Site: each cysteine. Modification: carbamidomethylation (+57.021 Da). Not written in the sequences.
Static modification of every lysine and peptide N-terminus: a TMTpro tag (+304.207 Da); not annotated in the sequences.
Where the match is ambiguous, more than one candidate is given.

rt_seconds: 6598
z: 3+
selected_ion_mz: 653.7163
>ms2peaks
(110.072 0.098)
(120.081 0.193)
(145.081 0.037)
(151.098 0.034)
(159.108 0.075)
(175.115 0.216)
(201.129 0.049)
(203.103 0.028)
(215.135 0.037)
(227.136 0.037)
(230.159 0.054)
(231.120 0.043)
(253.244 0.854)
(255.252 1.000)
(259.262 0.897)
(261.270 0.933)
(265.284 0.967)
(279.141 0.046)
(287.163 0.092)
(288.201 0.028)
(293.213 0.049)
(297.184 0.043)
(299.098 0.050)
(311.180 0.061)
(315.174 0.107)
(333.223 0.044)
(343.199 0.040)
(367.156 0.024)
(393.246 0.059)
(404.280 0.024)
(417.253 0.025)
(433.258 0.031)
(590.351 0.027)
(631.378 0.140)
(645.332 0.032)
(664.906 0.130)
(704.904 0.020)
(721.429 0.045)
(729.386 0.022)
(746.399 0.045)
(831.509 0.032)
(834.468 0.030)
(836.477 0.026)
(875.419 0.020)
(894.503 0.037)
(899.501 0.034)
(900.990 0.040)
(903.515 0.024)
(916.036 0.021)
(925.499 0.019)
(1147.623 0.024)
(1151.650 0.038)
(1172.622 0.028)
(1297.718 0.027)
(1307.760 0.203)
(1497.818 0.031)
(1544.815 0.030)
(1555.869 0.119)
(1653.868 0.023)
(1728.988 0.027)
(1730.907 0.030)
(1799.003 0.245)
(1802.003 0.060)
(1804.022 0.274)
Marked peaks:
y(2)	288.20
y(3)	417.25
y(5)	631.38
y(6)	746.40
y(8)	1307.76
y(9)(2+)	704.90
y(10)	1555.87
b(1)	404.28
b(7)(2+)	721.43
b(9)(2+)	836.48
y(6)-17	729.39
imm(F)	120.08
Sequence: VFTKEDLTEIR
Conf.: strong
Theoretical neutral mass: 1958.1334 Da; Share of listed intensity explained: 11%; Measured neutral mass: 1958.127 Da

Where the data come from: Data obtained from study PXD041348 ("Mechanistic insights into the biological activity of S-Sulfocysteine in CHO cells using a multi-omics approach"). Species: Cricetulus griseus. The sample: run type: fraction series; strain: CHO-K1 GS; material: cells; extract: tryptic peptides, high pH reversed-phase fraction; fraction: fraction 3. Peptides were generated by digestion with trypsin. Tandem mass spectra were obtained on timsTOF Pro.